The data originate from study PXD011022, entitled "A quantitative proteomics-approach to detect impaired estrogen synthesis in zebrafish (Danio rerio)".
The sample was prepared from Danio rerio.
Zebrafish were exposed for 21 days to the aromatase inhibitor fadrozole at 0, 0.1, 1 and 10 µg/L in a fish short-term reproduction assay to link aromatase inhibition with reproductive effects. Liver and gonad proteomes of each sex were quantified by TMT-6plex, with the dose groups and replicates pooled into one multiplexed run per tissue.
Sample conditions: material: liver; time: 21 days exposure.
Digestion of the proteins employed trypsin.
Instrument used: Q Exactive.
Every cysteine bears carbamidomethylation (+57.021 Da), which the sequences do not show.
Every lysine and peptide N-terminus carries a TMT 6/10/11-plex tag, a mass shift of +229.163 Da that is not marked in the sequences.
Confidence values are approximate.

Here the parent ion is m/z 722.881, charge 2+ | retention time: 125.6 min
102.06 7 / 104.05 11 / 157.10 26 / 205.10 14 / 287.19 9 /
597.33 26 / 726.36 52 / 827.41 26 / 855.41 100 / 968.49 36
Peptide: GYFEELITML
Estimated confidence: confident, 99%
PTMs: only the fixed ones | Monoisotopic mass: 1443.7522 Da | Explained intensity: 87% | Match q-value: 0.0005 | Cleavage: one end was not made by the enzyme | Residues whose order the peaks leave open: Y2-F3, I7-L10
Peak annotations: 102.06 [imm E]; 104.05 [imm M]; 287.19 [b1]; 597.33 [b3]; 726.36 [b4]; 827.41 [a5]; 855.41 [b5]; 968.49 [b6]